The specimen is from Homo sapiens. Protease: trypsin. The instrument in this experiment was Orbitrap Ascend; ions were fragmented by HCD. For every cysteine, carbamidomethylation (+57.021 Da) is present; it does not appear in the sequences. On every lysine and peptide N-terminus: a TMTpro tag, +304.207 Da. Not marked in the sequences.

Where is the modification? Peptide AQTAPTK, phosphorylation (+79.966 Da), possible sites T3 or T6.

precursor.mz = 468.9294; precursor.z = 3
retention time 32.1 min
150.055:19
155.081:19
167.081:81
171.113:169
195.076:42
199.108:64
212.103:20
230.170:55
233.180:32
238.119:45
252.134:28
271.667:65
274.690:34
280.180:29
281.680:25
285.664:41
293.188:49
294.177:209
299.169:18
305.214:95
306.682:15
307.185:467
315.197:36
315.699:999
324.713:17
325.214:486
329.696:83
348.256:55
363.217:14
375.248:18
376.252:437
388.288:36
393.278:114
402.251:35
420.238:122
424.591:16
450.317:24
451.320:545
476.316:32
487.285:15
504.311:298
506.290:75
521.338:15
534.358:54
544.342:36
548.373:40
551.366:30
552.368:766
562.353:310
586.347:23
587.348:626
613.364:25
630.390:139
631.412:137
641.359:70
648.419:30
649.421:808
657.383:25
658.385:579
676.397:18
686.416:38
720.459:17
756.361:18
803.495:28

The modified site is T3, giving AQT(ph)APTK. The fragment evidence, y3(2+) at 325.214, y2 at 552.368 and y3 at 649.421, agrees with T3 but not with T6.

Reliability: almost certain
Assignments:
- y1, 451.320
- y2, 552.368
- y3, 649.421
- y3(2+), 325.214
- y4, 720.459
- b1, 376.252
- b2, 504.311
- b4, 756.361
- y2-18, 534.358
- y3-18, 631.412
- y5-98, 803.495
- y5-98(2+), 402.251
- b2-17, 487.285
- b3-98, 587.348
- b4-98, 658.385
- a1, 348.256
- a2, 476.316
- internal PT-28, 171.113
- internal PT, 199.108
- intact tag, 305.214